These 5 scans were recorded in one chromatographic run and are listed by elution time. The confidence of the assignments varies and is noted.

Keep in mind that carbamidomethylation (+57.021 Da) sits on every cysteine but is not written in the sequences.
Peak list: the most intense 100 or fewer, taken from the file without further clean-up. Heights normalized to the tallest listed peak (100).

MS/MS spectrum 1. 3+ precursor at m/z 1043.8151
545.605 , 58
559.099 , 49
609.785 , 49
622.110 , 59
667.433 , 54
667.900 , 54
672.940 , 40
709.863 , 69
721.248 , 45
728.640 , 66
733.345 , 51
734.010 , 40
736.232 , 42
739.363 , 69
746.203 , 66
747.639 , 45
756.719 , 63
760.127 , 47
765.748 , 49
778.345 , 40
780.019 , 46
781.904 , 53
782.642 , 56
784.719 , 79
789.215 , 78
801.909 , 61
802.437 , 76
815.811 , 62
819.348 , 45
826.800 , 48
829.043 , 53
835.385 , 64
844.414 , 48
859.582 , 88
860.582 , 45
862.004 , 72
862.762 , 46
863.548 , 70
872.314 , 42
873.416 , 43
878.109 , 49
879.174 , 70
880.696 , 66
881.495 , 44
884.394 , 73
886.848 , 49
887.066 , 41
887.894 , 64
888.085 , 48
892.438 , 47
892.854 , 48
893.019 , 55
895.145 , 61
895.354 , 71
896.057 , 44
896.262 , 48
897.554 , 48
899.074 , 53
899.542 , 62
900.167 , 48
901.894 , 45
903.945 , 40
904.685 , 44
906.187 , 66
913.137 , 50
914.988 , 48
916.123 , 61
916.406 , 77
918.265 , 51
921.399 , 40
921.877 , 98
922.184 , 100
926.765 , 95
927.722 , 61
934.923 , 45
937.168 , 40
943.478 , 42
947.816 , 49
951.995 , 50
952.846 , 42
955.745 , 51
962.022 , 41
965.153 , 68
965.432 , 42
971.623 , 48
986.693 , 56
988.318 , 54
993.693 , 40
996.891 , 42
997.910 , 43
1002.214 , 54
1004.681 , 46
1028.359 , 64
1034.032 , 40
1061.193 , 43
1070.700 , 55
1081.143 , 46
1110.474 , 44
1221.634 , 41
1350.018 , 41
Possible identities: unknown
Measured neutral mass: 3128.423 Da

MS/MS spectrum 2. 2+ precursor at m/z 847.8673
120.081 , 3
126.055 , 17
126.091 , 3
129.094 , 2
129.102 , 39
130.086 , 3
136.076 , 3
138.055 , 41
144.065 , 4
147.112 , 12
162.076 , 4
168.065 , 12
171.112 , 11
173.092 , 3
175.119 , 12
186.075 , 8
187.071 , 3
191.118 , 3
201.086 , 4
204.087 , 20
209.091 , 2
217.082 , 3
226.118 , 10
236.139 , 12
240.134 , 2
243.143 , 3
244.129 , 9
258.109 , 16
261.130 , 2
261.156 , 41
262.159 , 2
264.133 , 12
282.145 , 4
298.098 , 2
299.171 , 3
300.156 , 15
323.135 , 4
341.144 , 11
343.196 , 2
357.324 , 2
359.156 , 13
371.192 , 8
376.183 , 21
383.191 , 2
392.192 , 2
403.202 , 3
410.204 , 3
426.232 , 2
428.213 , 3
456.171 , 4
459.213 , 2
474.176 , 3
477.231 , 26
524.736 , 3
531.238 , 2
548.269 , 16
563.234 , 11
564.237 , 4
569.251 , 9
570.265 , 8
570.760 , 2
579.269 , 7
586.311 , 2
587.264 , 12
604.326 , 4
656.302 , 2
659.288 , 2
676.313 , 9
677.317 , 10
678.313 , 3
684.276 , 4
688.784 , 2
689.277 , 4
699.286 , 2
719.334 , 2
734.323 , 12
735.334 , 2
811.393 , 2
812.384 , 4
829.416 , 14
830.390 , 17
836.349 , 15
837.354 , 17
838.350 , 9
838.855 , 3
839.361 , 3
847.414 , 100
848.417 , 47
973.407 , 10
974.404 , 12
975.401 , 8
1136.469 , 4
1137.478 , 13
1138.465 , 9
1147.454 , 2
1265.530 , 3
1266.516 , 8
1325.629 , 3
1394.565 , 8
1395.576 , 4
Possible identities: no reliable match
Measured neutral mass: 1693.720 Da

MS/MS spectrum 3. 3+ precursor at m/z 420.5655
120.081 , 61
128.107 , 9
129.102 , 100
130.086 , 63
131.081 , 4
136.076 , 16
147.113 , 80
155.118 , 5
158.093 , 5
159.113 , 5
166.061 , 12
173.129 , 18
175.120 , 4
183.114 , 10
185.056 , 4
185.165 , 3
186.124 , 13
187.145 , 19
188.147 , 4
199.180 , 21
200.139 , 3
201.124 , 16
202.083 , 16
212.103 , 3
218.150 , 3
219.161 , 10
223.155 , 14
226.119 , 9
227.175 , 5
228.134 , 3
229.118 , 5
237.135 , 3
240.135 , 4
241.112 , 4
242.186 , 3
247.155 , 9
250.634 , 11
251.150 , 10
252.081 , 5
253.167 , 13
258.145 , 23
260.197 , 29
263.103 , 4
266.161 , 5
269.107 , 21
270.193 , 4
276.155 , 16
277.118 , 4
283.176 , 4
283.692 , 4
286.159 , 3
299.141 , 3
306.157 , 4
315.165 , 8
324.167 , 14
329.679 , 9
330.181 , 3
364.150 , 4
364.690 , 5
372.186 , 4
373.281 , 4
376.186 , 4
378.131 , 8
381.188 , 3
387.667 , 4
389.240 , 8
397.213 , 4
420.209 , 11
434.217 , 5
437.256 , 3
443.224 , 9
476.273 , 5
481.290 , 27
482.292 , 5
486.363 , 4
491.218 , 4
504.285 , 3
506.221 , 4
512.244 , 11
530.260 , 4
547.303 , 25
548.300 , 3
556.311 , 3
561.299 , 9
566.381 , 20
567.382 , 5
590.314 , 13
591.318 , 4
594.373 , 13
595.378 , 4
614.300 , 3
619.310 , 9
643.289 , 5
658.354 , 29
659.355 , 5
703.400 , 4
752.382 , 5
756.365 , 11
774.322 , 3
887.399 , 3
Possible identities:
1. MHKDFDLILK [55%]
2. none of these [45%]
Measured neutral mass: 1258.675 Da
Peak assignments:
  129.102 y1-H2O+
  147.113 y1+
  130.086 y1-NH3+
  120.081 immonium F
  260.197 y2+
  269.107 b2+
  187.145 y3++
  378.131 internal DFD
  387.667 b6++
  506.221 internal KDFD
  373.281 y3+
  486.363 y4+
  241.112 a2+
  556.311 y9-NH3++
  774.322 b6+
  381.188 internal HKD
  242.186 y2-H2O+
  887.399 b7+
Looks chimeric with: IRPNLIVTIPGKNDK, 4+, precursor 420.26. Ions: b2+ 270.193, y3+ 376.186, b4+ 481.290, y5+ 561.299, b5+ 594.373, y6+ 658.354

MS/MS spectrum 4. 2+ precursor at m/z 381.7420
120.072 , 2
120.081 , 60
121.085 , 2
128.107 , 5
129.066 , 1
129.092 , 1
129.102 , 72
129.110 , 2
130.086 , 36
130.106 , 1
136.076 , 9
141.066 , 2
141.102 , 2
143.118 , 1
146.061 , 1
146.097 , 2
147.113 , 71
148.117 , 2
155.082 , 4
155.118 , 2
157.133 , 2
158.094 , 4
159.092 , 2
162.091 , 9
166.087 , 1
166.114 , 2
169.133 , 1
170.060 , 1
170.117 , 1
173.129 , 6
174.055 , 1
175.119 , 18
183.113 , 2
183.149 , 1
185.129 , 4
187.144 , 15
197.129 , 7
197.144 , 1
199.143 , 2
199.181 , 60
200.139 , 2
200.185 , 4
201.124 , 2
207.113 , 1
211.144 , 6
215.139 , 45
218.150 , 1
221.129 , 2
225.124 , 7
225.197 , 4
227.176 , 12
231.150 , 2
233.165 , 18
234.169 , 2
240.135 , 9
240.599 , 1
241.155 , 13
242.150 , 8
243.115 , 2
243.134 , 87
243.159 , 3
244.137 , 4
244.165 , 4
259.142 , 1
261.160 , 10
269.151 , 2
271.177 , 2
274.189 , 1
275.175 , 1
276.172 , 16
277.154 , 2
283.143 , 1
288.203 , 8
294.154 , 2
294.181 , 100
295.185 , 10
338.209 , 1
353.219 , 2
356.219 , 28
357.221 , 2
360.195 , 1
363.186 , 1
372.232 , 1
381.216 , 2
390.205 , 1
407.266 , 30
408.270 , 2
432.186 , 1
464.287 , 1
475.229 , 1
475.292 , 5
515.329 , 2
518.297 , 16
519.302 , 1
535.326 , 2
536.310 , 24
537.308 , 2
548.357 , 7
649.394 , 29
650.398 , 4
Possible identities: no reliable match
Measured neutral mass: 761.469 Da

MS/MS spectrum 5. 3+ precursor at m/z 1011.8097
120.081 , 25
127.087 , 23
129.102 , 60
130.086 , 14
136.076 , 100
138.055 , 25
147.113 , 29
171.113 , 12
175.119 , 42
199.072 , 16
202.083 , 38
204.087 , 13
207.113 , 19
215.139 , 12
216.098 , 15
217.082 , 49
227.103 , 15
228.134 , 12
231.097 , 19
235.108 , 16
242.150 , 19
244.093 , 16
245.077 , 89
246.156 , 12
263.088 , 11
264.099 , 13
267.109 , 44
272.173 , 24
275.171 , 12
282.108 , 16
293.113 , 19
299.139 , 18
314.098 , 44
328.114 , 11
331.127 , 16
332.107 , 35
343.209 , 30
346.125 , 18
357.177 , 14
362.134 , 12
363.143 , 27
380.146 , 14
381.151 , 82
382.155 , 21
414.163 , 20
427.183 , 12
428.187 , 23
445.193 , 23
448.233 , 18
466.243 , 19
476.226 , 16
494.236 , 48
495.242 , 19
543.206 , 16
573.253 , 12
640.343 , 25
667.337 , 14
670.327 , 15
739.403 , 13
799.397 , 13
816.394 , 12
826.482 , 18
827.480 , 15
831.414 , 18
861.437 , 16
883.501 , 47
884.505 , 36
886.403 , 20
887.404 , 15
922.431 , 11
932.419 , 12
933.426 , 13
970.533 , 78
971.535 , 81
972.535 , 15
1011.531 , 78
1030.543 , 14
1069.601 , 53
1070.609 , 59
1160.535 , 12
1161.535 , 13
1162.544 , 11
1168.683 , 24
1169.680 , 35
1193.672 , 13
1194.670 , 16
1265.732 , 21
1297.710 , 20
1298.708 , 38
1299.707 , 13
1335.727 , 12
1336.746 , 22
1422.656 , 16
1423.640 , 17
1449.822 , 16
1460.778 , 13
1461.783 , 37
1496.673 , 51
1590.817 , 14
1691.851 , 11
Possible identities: no confident match
Measured neutral mass: 3032.407 Da

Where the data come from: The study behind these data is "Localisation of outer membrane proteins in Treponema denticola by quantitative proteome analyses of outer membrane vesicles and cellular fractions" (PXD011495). The sample was taken from Treponema denticola ATCC 35405. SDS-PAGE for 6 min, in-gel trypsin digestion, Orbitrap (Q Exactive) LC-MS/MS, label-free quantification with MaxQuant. The sample: strain: ATCC 35405. The enzyme used for digestion was trypsin. Instrument: Q Exactive, HCD.